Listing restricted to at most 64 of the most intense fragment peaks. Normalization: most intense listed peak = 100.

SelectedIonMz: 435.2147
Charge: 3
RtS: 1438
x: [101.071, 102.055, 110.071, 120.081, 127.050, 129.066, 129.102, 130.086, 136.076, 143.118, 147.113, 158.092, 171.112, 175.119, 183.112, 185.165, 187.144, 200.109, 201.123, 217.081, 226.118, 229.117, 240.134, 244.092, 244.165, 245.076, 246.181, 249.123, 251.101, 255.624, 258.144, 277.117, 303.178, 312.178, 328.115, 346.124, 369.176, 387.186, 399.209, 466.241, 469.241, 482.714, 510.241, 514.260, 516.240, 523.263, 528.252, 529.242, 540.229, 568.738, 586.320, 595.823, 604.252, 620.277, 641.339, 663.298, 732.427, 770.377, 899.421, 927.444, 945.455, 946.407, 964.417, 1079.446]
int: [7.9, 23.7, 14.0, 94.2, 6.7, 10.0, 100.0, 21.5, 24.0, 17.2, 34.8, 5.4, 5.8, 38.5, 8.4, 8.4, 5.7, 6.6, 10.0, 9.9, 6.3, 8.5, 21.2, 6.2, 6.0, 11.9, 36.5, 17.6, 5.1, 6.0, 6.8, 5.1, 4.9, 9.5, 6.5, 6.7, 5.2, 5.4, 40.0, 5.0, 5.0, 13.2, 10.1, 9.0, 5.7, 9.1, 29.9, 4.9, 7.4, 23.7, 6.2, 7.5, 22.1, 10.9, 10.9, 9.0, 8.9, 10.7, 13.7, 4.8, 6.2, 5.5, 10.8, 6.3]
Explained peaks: immonium E at 102.06, immonium H at 110.07, immonium F at 120.08, y1-NH3 at 158.09, y1 at 175.12, y3^2 at 200.11, a2 at 249.12, y4-H2O^2 at 255.62, b2 at 277.12, y2 at 312.18, int(EKE-H2O) at 369.18, int(EKE) at 387.19, y3 at 399.21, y4-H2O at 510.24, y8^2 at 514.26, b4-H2O at 516.24, y4 at 528.25, y5 at 641.34, b5 at 663.30, y6 at 770.38, y7 at 899.42
ID: FEKEELESHR
How sure: almost certain, 99%
Mods: none | Monoisotopic mass: 1302.6204 Da | Precursor mass error: +1.4 ppm | Matched intensity: 40% | Source protein: Sodium bicarbonate cotransporter 3 (SLC4A7, Q9Y6M7) | Protein positions: 32-41 | Precursor neutral mass: 1302.622 Da | Stretches of unproven order: F1-E2

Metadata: The material is from Homo sapiens. Sample details: strain: VCaP; material: prostate cancer cell line. The digest was prepared with trypsin. Which instrument and fragmentation? Q Exactive Plus and HCD.